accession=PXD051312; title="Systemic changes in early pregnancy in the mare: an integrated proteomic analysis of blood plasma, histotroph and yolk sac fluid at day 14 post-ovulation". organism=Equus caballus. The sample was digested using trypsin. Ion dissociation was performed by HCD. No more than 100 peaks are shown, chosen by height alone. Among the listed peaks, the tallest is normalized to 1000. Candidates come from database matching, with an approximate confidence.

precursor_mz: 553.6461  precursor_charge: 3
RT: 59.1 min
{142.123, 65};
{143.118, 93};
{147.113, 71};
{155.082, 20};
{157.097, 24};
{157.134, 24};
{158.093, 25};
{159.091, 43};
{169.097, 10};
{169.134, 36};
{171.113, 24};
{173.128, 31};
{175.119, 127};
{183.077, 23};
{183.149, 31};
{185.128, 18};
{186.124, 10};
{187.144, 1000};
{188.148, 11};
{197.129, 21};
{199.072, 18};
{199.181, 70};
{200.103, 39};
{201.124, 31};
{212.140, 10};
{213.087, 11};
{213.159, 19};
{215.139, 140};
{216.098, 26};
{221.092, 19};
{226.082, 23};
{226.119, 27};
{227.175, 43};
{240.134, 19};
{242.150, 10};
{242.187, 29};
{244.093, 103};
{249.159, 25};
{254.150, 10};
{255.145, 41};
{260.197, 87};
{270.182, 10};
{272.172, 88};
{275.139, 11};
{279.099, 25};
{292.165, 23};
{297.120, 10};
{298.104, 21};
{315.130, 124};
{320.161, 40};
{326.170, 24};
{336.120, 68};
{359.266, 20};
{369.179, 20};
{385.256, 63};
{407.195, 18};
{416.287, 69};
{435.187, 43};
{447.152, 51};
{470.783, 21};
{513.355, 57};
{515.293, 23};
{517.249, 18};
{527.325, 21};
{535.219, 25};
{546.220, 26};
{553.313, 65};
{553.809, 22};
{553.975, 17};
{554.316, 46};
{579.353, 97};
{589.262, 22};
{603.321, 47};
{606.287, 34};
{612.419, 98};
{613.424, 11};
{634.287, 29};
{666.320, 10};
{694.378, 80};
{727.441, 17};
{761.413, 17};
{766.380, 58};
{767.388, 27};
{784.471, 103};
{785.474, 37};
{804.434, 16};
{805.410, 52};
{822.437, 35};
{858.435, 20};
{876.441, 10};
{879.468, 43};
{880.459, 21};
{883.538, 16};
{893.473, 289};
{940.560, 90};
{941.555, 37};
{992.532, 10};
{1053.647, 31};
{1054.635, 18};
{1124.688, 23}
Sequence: YKNEALGVGDVKLPR
Confidence in the match: firm
PTMs: none | Error: +0.8 ppm | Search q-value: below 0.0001 | Protein: Testin (TES, Q2QLB2) | Protein positions: 182-196 | Measured neutral mass: 1657.916 Da | Order not fixed by the main ion series: Y1-K2, N3-E4
Ions assigned: 175.119 is y1 | 272.172 is y2 | 385.256 is y3 | 513.355 is y4 | 612.419 is y5 | 727.441 is y6 | 784.471 is y7 | 883.538 is y8 | 940.560 is y9 | 470.783 is y9 2+ | 1053.647 is y10 | 527.325 is y10 2+ | 1124.688 is y11 | 292.165 is b2 | 606.287 is b5 | 694.378 is b13 2+ | 158.093 is y1-NH3 | 255.145 is y2-NH3 | 275.139 is b2-NH3 | 517.249 is b4-H2O | 589.262 is b5-NH3 | 858.435 is b8-NH3 | 242.150 is ALG internal | 270.182 is LGV internal | 297.120 is NEA-H2O internal | 315.130 is NEA internal | 613.424 is y5 isotope | 785.474 is y7 isotope
Probably co-isolated: TIAQDYGVLK, charge 2, m/z 554.31; its peaks: 147.113 is y1 | 215.139 is b2 | 260.197 is y2 | 359.266 is y3 | 416.287 is y4 | 579.353 is y5 | 822.437 is y7 | 893.473 is y8